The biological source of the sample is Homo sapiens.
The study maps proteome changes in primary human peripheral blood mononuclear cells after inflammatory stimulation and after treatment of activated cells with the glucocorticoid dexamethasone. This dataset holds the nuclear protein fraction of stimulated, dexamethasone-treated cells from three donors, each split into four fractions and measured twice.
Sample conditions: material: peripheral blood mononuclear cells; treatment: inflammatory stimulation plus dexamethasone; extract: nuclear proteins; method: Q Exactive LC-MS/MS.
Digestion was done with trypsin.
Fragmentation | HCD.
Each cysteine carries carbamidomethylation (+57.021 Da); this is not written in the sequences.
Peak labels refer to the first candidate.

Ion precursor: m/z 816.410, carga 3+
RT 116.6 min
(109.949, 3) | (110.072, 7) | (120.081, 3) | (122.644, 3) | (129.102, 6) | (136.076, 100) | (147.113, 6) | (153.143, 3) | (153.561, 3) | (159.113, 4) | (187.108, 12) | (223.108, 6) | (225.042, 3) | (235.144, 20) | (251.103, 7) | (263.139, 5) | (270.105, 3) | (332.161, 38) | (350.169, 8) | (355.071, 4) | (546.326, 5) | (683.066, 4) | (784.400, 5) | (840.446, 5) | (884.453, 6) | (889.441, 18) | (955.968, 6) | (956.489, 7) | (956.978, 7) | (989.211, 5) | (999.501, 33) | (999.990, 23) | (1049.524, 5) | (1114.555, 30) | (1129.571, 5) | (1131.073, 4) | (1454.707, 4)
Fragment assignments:
ion	m/z
y1+ +K	147.113
y5+	546.326
y8+ +PMD	889.441
y13+	1454.707
y14++ +L	784.400
y16++ +SL	884.453
y18++ +GS	956.489
y19++ +S	999.990
y20++ +V	1049.524
y21++ +Y	1131.073
b2+ +VS	187.108
b3+ +Y	350.169
y1-H2O+	129.102
b3-H2O+	332.161
a2+	159.113
int SY-CO	223.108
int YV-CO	235.144
int SY	251.103
int YV	263.139
immonium H	110.072
immonium Y	136.076
Interpretation: VSYVSGSSLLTTHPQ(+0.98)PMDQASLK (prob. 0.90)
Monoisotopic mass: 2446.2050 Da
Protein: Integrator complex subunit 9 (INTS9, Q9NV88)
Position in protein: 234-256
Taxon: Homo sapiens
Observed mass: 2446.208 Da
Stretches of unproven order: V1-S2, G6-S7, S8-L9, T11-Q15, P16-D18, Q19-L22